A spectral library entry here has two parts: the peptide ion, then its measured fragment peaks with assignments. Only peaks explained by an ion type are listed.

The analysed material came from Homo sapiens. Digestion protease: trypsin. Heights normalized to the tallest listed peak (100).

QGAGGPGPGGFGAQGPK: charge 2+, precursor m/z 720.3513
MZ 301.182 intensity 16 ann y3
MZ 354.139 intensity 32 ann b5-NH3
MZ 371.165 intensity 10 ann b5
MZ 451.193 intensity 17 ann b6-NH3
MZ 535.269 intensity 70 ann y12^2
MZ 557.305 intensity 33 ann y6
MZ 563.781 intensity 25 ann y13^2
MZ 592.296 intensity 19 ann y14^2
MZ 619.306 intensity 10 ann y15-NH3^2
MZ 627.804 intensity 19 ann y15^2
MZ 656.323 intensity 8 ann y16^2
MZ 711.343 intensity 100 ann prec-H2O^2
MZ 761.395 intensity 14 ann y8
MZ 818.411 intensity 7 ann y9
MZ 915.463 intensity 30 ann y10
MZ 1069.535 intensity 40 ann y12
MZ 1183.579 intensity 28 ann y14
Confidence: 99%

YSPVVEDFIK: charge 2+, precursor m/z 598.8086
MZ 223.104 intensity 6 ann a2
MZ 251.098 intensity 5 ann b2
MZ 407.262 intensity 14 ann y3
MZ 425.234 intensity 11 ann y7^2
MZ 473.763 intensity 92 ann y8^2
MZ 517.273 intensity 13 ann y9^2
MZ 522.284 intensity 15 ann y4
MZ 540.264 intensity 11 ann PVVED internal
MZ 589.807 intensity 3 ann prec-H2O^2
MZ 633.320 intensity 6 ann y5-H2O
MZ 651.331 intensity 41 ann y5
MZ 687.329 intensity 23 ann PVVEDF internal
MZ 750.398 intensity 100 ann y6
MZ 849.469 intensity 33 ann y7
MZ 946.517 intensity 64 ann y8
MZ 1033.557 intensity 6 ann y9
Confidence: 99%

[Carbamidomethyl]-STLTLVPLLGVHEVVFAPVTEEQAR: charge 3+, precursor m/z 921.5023
MZ 228.096 intensity 9 ann b2-H2O
MZ 246.104 intensity 13 ann b2
MZ 310.210 intensity 3 ann LVP internal
MZ 341.176 intensity 24 ann b3-H2O
MZ 359.192 intensity 6 ann b3
MZ 381.249 intensity 5 ann PLLG internal
MZ 427.287 intensity 5 ann LTLV internal
MZ 442.225 intensity 62 ann b4-H2O
MZ 456.226 intensity 2 ann y8-H2O^2
MZ 460.237 intensity 39 ann b4
MZ 465.238 intensity 8 ann y8^2
MZ 555.308 intensity 65 ann b5-H2O
MZ 573.319 intensity 25 ann b5
MZ 654.379 intensity 4 ann b6-H2O
MZ 672.386 intensity 24 ann b6
MZ 733.340 intensity 6 ann y6
MZ 832.397 intensity 3 ann y7
MZ 929.463 intensity 32 ann y8
MZ 1000.502 intensity 12 ann y9
MZ 1046.057 intensity 100 ann y19^2
MZ 1095.593 intensity 38 ann y20^2
MZ 1147.563 intensity 19 ann y10
MZ 1152.134 intensity 26 ann y21^2
MZ 1202.656 intensity 36 ann y22^2
MZ 1246.640 intensity 11 ann y11
MZ 1250.701 intensity 4 ann y23-NH3^2
MZ 1259.204 intensity 17 ann y23^2
MZ 1259.700 intensity 31 ann y23^2 isotope
MZ 1309.741 intensity 2 ann y24^2
Confidence: 90%

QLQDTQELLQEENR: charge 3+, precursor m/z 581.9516
MZ 242.146 intensity 11 ann b2
MZ 258.104 intensity 8 ann QE internal
MZ 289.157 intensity 10 ann y2
MZ 329.646 intensity 6 ann y5-NH3^2
MZ 353.180 intensity 12 ann b3-NH3
MZ 370.205 intensity 9 ann b3
MZ 371.189 intensity 6 ann QEL internal
MZ 394.694 intensity 8 ann y6^2
MZ 401.173 intensity 5 ann y3-NH3
MZ 418.200 intensity 17 ann y3
MZ 485.228 intensity 5 ann b4
MZ 501.571 intensity 6 ann y12^3
MZ 529.228 intensity 7 ann y4-H2O
MZ 530.211 intensity 5 ann y4-NH3
MZ 547.243 intensity 43 ann y4
MZ 568.268 intensity 9 ann b5-H2O
MZ 569.254 intensity 18 ann b5-NH3
MZ 586.274 intensity 11 ann b5
MZ 657.288 intensity 16 ann y5-H2O
MZ 675.301 intensity 100 ann y5
MZ 696.323 intensity 5 ann b6-H2O
MZ 770.374 intensity 5 ann y6-H2O
MZ 788.383 intensity 60 ann y6
MZ 825.378 intensity 23 ann b7-H2O
MZ 843.374 intensity 43 ann b7
MZ 901.460 intensity 22 ann y7
MZ 938.459 intensity 5 ann b8-H2O
Confidence: 99%